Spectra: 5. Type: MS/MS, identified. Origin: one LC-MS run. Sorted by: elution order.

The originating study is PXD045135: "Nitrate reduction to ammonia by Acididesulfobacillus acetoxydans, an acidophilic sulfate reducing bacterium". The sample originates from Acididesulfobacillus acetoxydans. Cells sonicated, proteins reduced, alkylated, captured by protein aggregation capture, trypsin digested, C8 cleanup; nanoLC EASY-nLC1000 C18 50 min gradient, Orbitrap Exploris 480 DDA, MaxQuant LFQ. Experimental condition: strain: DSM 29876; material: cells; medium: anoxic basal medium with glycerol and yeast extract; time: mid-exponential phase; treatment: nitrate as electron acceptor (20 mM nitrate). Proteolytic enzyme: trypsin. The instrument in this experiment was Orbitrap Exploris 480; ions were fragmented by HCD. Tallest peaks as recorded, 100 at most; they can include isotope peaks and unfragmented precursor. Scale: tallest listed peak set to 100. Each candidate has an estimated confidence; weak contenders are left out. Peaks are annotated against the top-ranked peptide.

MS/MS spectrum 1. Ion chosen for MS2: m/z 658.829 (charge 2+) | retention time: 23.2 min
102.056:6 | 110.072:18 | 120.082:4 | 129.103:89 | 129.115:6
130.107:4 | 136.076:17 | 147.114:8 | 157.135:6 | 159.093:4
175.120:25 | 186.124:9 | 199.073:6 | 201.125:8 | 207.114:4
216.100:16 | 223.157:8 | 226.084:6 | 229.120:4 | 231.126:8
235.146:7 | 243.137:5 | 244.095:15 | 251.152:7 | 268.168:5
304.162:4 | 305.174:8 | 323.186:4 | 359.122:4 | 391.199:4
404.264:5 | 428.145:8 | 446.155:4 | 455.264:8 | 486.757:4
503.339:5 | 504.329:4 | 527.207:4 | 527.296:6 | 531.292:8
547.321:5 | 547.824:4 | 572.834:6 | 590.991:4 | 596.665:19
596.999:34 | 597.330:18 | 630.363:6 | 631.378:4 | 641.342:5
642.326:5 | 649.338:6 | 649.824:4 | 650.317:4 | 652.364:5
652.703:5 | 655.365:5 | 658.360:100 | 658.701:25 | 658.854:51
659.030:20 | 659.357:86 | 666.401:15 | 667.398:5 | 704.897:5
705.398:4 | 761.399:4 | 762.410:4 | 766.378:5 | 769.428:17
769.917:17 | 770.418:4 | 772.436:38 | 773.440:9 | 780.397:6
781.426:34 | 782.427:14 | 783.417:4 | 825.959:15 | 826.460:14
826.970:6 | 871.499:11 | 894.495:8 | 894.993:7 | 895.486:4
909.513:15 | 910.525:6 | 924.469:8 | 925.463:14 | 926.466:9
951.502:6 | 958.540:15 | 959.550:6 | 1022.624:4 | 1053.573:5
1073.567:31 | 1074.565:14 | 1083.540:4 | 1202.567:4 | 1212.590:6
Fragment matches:
y1 +R: 175.120
y2 +E: 304.162
y4 +NL: 531.292
y6 +IQ: 772.436
y7 +V: 871.499
y8 +S: 958.540
y9 +D: 1073.567
b2 +NE: 244.095
b3 +D: 359.122
b4 +S: 446.155
y5-H2O: 641.342
y5-NH3: 642.326
b2-H2O: 226.084
b4-H2O: 428.145
b5-H2O: 527.207
a2: 216.100
precursor-H2O 2+: 649.824
precursor-NH3 2+: 650.317
VIQN internal: 455.264
immonium E: 102.056
immonium R: 129.115
y6 M+1: 773.440
y8 M+1: 959.550
y9 M+1: 1074.565
Assignment: NEDSVIQNLER
Estimated confidence: secure
Source protein: Ribulose-phosphate binding barrel protein (DEACI_2003, A0A8S0Y3N4); Order not shown by the fragments: N1-E2, I6-Q7, N8-L9
Probably co-isolated: GKHIEVTDALKDYVTKR, 3+, precursor 658.37. Ions: b2 186.124, b3 323.186, y3 404.264, y5 666.401, y6 781.426, b9 951.502

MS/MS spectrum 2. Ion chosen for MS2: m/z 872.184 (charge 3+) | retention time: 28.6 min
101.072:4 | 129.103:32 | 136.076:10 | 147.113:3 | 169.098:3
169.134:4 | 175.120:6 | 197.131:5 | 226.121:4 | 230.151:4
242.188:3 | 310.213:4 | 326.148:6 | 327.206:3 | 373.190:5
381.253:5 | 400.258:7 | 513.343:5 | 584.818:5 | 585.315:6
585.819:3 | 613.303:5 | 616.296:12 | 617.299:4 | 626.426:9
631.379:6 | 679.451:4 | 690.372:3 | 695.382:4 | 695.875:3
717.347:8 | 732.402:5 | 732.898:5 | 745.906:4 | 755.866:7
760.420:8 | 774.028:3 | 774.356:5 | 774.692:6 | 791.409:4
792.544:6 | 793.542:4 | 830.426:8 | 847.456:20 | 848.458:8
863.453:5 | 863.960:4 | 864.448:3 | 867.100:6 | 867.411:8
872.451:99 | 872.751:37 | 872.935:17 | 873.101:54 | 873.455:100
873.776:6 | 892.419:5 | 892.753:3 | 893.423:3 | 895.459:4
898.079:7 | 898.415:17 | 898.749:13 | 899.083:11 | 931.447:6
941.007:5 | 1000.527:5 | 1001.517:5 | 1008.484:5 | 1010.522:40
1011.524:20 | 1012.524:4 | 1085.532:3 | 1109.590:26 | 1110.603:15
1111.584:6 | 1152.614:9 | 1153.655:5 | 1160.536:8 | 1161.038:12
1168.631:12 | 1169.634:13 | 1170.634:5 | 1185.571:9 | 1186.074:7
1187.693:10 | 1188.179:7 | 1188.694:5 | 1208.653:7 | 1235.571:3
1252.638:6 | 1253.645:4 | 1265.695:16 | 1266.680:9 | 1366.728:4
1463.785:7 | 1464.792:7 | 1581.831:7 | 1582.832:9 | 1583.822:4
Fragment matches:
y1 +K: 147.113
y5: 616.296
y6 +T: 717.347
y7 +I: 830.426
y9 +GL: 1000.527
y11 +PA: 1168.631
y11 2+: 584.818
y16: 1581.831
y16 2+: 791.409
b2 +KI: 242.188
b8: 792.544
y1-H2O: 129.103
y12-NH3: 1252.638
immonium Q: 101.072
y11 2+ M+1: 585.315
y11 2+ M+2: 585.819
y5 M+1: 617.299
b8 M+1: 793.542
y11 M+1: 1169.634
y11 M+2: 1170.634
y12-NH3 M+1: 1253.645
y16 M+1: 1582.832
Assignment: KIPVLAIGKIPAGSTPAGLITPDQEK
Estimated confidence: probable
Source protein: ABC-type sugar transport system, periplasmic component (DEACI_0325, A0A8S0W1Q1); Order not shown by the fragments: K1-I2, P3-G8, K9-I10, P11-T15, P16-A17, G18-L19, P22-E25
Probably co-isolated: TKAVLINSPNNPTGVVYSEETILR, 3+, precursor 872.48. Ions: y1 175.120, b2 230.151, b4 400.258, b5 513.343, b6 626.426, y5 631.379, y6 760.420, y7 847.456, y8 1010.522, y9 1109.590, y10 1208.653, y12 1366.728, y13 1463.785

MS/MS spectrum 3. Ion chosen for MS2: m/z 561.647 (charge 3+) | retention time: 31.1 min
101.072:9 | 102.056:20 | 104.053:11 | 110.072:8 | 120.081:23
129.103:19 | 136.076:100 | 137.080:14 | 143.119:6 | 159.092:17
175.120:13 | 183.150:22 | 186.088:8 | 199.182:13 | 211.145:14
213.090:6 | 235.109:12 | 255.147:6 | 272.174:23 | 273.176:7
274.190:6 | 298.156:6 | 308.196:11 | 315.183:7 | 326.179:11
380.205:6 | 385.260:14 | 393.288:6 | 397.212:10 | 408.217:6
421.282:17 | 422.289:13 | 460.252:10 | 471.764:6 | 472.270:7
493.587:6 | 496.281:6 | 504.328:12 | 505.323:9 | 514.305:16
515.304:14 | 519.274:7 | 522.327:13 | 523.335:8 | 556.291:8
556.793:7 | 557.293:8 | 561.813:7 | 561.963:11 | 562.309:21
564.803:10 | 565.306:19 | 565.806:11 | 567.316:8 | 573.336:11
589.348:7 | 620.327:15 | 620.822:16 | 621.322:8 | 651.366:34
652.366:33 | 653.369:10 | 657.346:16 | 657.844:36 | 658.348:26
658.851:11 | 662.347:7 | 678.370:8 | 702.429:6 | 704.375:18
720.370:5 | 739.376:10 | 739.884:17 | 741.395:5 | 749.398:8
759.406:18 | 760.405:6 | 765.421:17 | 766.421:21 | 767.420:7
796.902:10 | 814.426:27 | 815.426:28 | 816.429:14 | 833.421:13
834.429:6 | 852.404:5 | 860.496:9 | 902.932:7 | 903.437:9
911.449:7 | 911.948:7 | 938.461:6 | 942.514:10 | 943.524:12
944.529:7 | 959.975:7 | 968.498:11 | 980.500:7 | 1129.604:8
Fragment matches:
y7: 662.347
y8 +P: 759.406
y8 2+: 380.205
y1-H2O: 129.103
y8-H2O: 741.395
y15-NH3 2+: 720.370
a2: 199.182
immonium M: 104.053
y8 M+1: 760.405
Assignment: IIPDLAVAMPTVSNGGK
Estimated confidence: probable
Source protein: Periplasmic dipeptide transport protein (DEACI_3319, A0A8S0X6L4); Order not shown by the fragments: I1-M9, T11-K17
Probably co-isolated: AAFEMIGEVR, 2+, precursor 561.79. Ions: y1 175.120, y2 274.190, y4 460.252, y5 573.336, y6 704.375, y7 833.421

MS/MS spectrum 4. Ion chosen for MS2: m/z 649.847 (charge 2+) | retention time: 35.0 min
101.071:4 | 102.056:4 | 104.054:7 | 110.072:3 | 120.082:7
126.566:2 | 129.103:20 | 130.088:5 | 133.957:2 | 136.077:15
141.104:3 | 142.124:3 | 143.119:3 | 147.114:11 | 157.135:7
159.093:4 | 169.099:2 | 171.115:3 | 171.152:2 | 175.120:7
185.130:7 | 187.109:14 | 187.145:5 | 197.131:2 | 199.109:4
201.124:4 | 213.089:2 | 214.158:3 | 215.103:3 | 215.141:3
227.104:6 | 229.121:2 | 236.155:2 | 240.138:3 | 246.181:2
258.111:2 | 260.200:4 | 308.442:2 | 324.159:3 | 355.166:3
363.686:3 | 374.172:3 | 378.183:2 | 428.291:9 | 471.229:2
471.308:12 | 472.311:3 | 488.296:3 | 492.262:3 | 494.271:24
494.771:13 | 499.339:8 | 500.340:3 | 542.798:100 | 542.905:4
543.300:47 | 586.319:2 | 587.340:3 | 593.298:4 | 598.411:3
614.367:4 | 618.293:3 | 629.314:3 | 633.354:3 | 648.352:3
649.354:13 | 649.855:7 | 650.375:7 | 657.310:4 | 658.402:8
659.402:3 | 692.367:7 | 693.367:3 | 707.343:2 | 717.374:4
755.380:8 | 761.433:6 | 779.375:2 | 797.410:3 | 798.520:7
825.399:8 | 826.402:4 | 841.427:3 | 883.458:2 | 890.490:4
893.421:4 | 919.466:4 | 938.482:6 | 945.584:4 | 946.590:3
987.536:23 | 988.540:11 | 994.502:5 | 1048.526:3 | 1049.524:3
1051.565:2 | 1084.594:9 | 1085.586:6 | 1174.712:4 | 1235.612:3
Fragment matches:
y1 +K: 147.114
y2 +L: 260.200
y4 +PA: 428.291
y5 +W: 614.367
y6 +F: 761.433
y7 +E: 890.490
y8 +P: 987.536
y8 2+: 494.271
y9 +P: 1084.594
y9 2+: 542.798
b2 +DV: 215.103
y1-H2O: 129.103
y1-NH3: 130.088
a2: 187.109
PA-CO internal: 141.104
AL-CO internal: 157.135
PA internal: 169.099
AL internal: 185.130
VP internal: 197.131
PE-CO internal: 199.109
PE internal: 227.104
PPE internal: 324.159
PEF internal: 374.172
PPEF internal: 471.229
PPEFW internal: 657.310
immonium E: 102.056
immonium F: 120.082
immonium W: 159.093
y8 2+ M+1: 494.771
y9 2+ M+1: 543.300
y8 M+1: 988.540
Assignment: DVPPEFWPALK
Estimated confidence: secure
Source protein: NADH-quinone oxidoreductase subunit D (nuoD, A0A8S0X0P8); Order not shown by the fragments: D1-V2, P8-A9
Probably co-isolated: YKGLGEMNPEQLWETTMDPAKR, 4+, precursor 649.32. Ions: y1 175.120, y4 471.308, y6 717.374, b7 779.375, b8 893.421, y8 919.466

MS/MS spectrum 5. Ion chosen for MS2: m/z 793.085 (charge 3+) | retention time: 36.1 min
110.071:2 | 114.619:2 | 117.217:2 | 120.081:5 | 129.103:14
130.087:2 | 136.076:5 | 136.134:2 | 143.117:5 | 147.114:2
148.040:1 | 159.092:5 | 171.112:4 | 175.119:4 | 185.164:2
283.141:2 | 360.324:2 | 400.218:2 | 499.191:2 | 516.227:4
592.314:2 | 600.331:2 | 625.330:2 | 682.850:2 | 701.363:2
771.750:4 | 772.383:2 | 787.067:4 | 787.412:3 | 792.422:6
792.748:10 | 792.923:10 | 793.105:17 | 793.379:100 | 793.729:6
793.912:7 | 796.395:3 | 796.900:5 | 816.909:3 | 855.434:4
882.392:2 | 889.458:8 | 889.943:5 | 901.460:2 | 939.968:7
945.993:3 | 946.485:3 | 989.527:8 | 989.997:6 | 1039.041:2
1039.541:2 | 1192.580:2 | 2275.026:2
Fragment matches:
y1 +R: 175.119
y5: 592.314
y11 2+: 625.330
y12 2+ +D: 682.850
y15 2+ +GAV: 796.395
y16 2+ +W: 889.458
y17 2+ +L: 945.993
y19 2+ +VS: 1039.041
b4: 400.218
b6 +SL: 600.331
b3-H2O: 283.141
precursor-H2O 3+: 787.067
precursor-NH3 3+: 787.412
immonium F: 120.081
immonium W: 159.092
y15 2+ M+1: 796.900
y19 2+ M+1: 1039.541
Assignment: GDKVSLWGAVDTLAEKDFAAQR
Estimated confidence: probable
Source protein: BON domain protein (DEACI_2082, A0A8S0Y300); Order not shown by the fragments: G1-K3, G8-V10, T12-D17, F18-Q21